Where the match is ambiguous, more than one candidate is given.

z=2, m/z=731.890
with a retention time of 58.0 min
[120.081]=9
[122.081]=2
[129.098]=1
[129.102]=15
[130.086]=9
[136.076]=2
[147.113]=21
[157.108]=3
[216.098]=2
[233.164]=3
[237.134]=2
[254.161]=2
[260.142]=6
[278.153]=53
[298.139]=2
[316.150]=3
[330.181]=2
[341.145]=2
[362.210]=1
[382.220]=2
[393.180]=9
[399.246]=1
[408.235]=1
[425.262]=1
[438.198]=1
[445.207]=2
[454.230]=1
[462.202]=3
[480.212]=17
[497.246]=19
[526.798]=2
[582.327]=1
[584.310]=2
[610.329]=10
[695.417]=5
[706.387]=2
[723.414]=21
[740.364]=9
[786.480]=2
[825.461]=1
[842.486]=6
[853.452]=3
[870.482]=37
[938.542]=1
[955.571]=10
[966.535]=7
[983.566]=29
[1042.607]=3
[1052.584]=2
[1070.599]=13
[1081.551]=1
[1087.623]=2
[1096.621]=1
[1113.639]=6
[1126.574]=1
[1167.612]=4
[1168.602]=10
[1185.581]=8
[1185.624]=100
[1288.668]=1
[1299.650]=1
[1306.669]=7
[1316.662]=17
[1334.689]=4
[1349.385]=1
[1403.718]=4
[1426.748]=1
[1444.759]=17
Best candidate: RPQDLIFLSDMK
How sure: high, 99%
Elemental formula: C65H107N17O19S; Intensity explained: 87%; Bonds covered: 11 of 11; Organism: Staphylococcus aureus
Fragment assignments:
m/z 120.081: imm. F
m/z 129.102: y1-H2O+
m/z 130.086: y1-NH3+
m/z 147.113: y1+
m/z 237.134: b2-NH3+
m/z 254.161: b2+
m/z 260.142: y2-H2O+
m/z 278.153: y2+
m/z 298.139: int(LSD-H2O)
m/z 316.150: int(LSD)
m/z 341.145: int(PQD)
m/z 362.210: b6++
m/z 382.220: b3+
m/z 393.180: y3+
m/z 454.230: int(PQDL)
m/z 462.202: y4-H2O+
m/z 480.212: y4+
m/z 497.246: b4+
m/z 526.798: b9-H2O++
m/z 584.310: b10-H2O++
m/z 610.329: b5+
m/z 695.417: a6+
m/z 706.387: b6-NH3+
m/z 723.414: b6+
m/z 740.364: y6+
m/z 842.486: a7+
m/z 853.452: y7+
m/z 870.482: b7+
m/z 955.571: a8+
m/z 966.535: y8+
m/z 983.566: b8+
m/z 1042.607: a9+
m/z 1052.584: b9-H2O+
m/z 1070.599: b9+
m/z 1081.551: y9+
m/z 1167.612: b10-H2O+
m/z 1168.602: b10-NH3+
m/z 1185.624: b10+
m/z 1288.668: y11-H2O+
m/z 1306.669: y11+
m/z 1316.662: b11+

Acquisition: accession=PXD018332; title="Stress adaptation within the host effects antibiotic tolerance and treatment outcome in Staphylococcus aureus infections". Sample from Staphylococcus aureus. Experimental condition: extract: insoluble protein fraction, trypsin digest. Proteins were subjected to digestion with trypsin. The spectra were recorded on Q Exactive.